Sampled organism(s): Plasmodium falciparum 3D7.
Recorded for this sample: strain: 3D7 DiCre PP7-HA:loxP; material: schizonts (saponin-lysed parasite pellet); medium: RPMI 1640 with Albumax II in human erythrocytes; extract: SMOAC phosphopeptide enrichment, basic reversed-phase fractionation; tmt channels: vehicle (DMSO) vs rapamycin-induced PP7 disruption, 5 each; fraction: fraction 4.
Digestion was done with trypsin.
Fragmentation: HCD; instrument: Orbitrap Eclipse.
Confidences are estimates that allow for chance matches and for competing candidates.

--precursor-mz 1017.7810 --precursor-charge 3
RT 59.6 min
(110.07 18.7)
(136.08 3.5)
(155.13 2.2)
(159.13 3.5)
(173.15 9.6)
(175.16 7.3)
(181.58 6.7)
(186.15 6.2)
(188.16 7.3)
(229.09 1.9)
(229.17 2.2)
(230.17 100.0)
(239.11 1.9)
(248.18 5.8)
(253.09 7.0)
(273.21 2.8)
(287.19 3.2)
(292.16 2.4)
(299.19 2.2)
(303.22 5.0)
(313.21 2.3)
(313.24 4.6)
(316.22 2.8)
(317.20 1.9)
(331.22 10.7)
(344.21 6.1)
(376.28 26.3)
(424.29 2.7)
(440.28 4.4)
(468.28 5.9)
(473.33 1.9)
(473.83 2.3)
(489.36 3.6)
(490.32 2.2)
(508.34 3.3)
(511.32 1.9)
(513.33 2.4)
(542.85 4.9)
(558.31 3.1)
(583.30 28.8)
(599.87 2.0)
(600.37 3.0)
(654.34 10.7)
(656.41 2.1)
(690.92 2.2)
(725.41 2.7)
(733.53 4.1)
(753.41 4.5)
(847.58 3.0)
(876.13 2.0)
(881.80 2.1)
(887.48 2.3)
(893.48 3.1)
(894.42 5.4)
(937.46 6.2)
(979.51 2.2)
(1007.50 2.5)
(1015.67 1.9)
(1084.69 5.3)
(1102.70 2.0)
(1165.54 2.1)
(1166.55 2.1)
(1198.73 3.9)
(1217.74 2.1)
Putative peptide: [TMT6plex]-THDAVS[Phospho]DNNNS[Phospho]INS[Phospho]S[Phospho]VNK[TMT6plex]K[TMT6plex]
Confidence in the match: 0.95
Modified residues: a TMT 6/10/11-plex tag on the N-terminus, phosphorylation on S6, phosphorylation on S11, phosphorylation on S14, phosphorylation on S15, a TMT 6/10/11-plex tag on K18 and a TMT 6/10/11-plex tag on K19 | Molecular formula: C105[13C]12H198N31[15N]3O52P4 | Theoretical neutral mass: 3050.3158 Da | Precursor mass error: +1.7 ppm | Share of listed intensity explained: 62% | Backbone bonds with an ion: 9 of 18 | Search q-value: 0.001 | Protein's organism: Plasmodium falciparum | Precursor neutral mass: 3050.321 Da
Ion assignments: 110.07 (Imm-H), 230.17 (whole tag), 292.16 (b3++), 303.22 (a1), 331.22 (b1), 376.28 (y1), 424.29 (y3++), 440.28 (a2), 468.28 (b2), 473.83 (y4++), 508.34 (y5-H3PO4++), 583.30 (b3), 654.34 (b4), 725.41 (a5), 733.53 (y2), 753.41 (b5), 847.58 (y3), 937.46 (b7-H3PO4), 1015.67 (y5-H3PO4), 1165.54 (b9-H3PO4), 1166.55 (b9-H3PO4 iso1)